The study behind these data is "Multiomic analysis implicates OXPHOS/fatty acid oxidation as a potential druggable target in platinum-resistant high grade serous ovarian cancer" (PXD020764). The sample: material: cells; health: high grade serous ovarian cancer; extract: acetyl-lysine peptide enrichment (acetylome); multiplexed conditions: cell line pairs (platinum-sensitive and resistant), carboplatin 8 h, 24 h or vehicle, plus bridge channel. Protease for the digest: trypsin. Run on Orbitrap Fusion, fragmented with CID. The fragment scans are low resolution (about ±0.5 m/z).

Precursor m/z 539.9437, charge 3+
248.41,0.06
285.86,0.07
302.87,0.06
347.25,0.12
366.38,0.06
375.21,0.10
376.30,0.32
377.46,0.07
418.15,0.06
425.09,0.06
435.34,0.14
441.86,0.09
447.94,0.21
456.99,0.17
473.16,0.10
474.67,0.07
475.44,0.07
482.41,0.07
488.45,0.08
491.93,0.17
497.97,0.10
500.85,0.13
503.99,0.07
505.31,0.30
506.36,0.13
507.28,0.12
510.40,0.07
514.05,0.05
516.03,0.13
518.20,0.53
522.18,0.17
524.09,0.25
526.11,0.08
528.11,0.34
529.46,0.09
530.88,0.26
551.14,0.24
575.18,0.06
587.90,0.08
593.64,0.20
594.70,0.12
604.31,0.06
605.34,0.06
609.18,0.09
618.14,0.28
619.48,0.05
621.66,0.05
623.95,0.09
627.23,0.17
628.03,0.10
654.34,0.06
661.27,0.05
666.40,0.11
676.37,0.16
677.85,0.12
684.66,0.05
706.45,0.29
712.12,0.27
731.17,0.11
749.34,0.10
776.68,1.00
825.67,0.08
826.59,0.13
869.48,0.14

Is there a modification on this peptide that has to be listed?
Yes. To be listed: a TMT 6/10/11-plex tag on the N-terminus and acetylation on K8.

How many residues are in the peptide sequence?
The peptide has 11 residues.

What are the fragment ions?
y(3) 347.25 | y(6) 749.34 | y(6)^2 375.21 | y(7)^2 456.99 | b(4) 706.45 | b(5) 869.48 | b(5)^2 435.34 | b(6)^2 500.85 | b(6)-18^2 491.93

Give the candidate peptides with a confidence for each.
(+229.16)-EFSIYMTK(+42.01)DGR (secure)

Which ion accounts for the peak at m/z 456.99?
The ion y(7)^2 gives the peak at m/z 456.99; it corresponds to the last 7 residues (YMTKDGR), charge 2+.

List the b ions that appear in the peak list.
b4, b5 and b6.

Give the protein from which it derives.
Aspartate aminotransferase, mitochondrial (GOT2, P00505), residues 397 to 407.